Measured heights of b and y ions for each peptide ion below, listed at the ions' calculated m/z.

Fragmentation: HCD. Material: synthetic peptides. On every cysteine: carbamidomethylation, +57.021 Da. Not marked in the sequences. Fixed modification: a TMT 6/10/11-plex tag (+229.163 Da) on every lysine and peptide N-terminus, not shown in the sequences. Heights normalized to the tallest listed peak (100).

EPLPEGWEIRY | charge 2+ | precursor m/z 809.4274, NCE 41
182.08	10	y1
338.18	13	y2
359.21	100	b1
451.27	48	y3
456.27	43	b2
569.35	76	b3
795.45	20	b5
823.41	47	y6
852.47	45	b6
952.45	9	y7
1038.55	11	b7
1049.51	43	y8
1167.59	13	b8
1259.64	78	y10
1280.67	9	b9

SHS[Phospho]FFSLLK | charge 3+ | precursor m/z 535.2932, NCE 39
227.63	12	b2++
245.18	1	y2++
311.13	28	b3++
317.20	8	b1
376.28	93	y1
384.67	8	b4++
454.26	16	b2
458.20	2	b5++
489.36	100	y2
501.72	2	b6++
602.44	29	y3
689.48	44	y4
836.54	8	y5

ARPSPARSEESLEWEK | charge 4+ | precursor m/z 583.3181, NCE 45
229.16	16	b2++
277.68	4	b3++
301.21	15	b1
321.20	2	b4++
322.53	3	b7+++
351.54	4	b8+++
376.28	100	y1
394.56	9	b9+++
405.25	5	b6++
437.57	12	b10+++
457.31	9	b2
466.58	12	b11+++
483.30	5	b7++
505.32	85	y2
526.81	3	b8++
547.29	9	b13+++
575.30	2	y7++
591.33	10	b9++
655.85	22	b10++
677.35	19	y15+++
691.40	47	y3
699.37	15	b11++
755.91	8	b12++
796.91	6	y11++
809.48	5	b6
820.44	26	y4
845.44	2	y12++
1020.56	3	y6

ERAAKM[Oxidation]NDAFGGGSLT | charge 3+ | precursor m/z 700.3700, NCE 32
120.07	94	y1
233.15	70	y2
258.16	15	b2++
293.68	3	b3++
491.25	9	y6
507.83	9	b5++
515.31	6	b2
581.34	6	b6++
638.37	6	b7++
695.88	85	b8++
709.35	9	y8
731.40	18	b9++
804.93	15	b10++
833.44	12	b11++
861.95	12	b12++
870.95	3	y15++
890.46	39	b13++
933.98	100	b14++
990.52	15	b15++

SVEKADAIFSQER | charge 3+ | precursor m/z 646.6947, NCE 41
175.12	54	y1
317.20	24	b1
416.27	14	b2
432.22	4	y3
451.79	6	b4++
487.31	6	b5++
519.25	13	y4
544.82	100	b6++
545.31	84	b3
580.34	55	b7++
636.88	35	b8++
666.32	14	y5
697.39	7	y10++
710.42	8	b9++
779.40	12	y6
811.44	8	y12++
850.44	86	y7
882.48	9	b12++
965.47	13	y8
1036.51	16	y9
1088.64	9	b6